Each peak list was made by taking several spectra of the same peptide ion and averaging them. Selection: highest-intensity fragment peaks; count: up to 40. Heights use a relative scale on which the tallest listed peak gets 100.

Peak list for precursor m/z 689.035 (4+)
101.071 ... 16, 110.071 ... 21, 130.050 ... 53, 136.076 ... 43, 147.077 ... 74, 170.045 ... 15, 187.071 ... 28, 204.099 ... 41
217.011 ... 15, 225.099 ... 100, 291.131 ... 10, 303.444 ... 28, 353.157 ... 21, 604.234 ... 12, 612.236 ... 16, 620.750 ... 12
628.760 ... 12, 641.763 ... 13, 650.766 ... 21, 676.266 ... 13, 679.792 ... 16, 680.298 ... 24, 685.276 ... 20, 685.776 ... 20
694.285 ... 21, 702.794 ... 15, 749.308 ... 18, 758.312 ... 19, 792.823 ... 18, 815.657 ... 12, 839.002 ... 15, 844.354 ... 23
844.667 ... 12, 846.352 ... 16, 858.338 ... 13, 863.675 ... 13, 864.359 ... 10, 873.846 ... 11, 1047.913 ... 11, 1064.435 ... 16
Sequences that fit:
1. SHQSSYGQHGSGSSQSSGYGQHGSSSGQ	highly likely
Mods: none
Monoisotopic mass: 2752.1094 Da
Share of listed intensity explained: 71%
Order not fixed by the main ion series: S1-H2, S4-S13, G20-Q21, H22-S25
Peak annotations: {"101.071": "Imm-Q", "110.071": "Imm-H", "130.050": "y1-NH3", "136.076": "Imm-Y", "147.077": "y1", "187.071": "y2-NH3", "204.099": "y2", "225.099": "b2", "291.131": "y3", "353.157": "b3", "641.763": "b13-H2O^2", "650.766": "b13^2", "685.276": "b14-H2O^2", "685.776": "b14-NH3^2", "694.285": "b14^2", "749.308": "b15-H2O^2", "758.312": "b15^2", "792.823": "b16-H2O^2", "844.354": "y9", "858.338": "b8-NH3", "873.846": "b18^2", "1047.913": "b21^2", "1064.435": "y11"}

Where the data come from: Sampled organism(s): Escherichia coli. How were the ions fragmented? By HCD.